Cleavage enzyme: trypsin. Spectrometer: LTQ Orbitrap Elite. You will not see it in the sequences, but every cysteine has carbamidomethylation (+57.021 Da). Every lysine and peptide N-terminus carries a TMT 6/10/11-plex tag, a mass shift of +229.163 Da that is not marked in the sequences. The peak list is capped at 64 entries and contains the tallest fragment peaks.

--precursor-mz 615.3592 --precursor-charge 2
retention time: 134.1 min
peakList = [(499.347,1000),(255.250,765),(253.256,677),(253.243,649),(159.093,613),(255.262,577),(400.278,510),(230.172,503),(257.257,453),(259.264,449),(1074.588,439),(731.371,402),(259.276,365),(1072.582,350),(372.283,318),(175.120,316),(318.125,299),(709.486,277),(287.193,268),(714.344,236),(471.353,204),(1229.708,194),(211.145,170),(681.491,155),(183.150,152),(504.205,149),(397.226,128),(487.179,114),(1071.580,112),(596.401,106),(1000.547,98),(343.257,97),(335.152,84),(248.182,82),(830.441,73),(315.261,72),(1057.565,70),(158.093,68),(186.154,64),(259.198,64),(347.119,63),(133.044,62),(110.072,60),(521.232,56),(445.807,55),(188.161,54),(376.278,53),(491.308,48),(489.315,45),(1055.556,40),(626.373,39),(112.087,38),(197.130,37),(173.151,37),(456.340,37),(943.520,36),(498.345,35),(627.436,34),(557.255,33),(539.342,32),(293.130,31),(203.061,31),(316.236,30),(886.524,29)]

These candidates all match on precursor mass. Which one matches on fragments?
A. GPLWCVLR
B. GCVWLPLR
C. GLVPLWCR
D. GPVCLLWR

Candidate C.

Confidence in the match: confident, 99%
Assigned peaks: 175.120 = y1 | 335.152 = y2 | 521.232 = y3 | 731.371 = y5 | 830.441 = y6 | 943.520 = y7 | 287.193 = b1 | 400.278 = b2 | 499.347 = b3 | 596.401 = b4 | 709.486 = b5 | 158.093 = y1-NH3 | 318.125 = y2-NH3 | 504.205 = y3-NH3 | 714.344 = y5-NH3 | 259.198 = a1 | 372.283 = a2 | 471.353 = a3 | 681.491 = a5 | 1229.708 = p | 397.226 = int PLW | 557.255 = int PLWC | 112.087 = Imm-R-NH3 | 133.044 = Imm-C(cam) | 159.093 = Imm-W | 230.172 = cleaved tag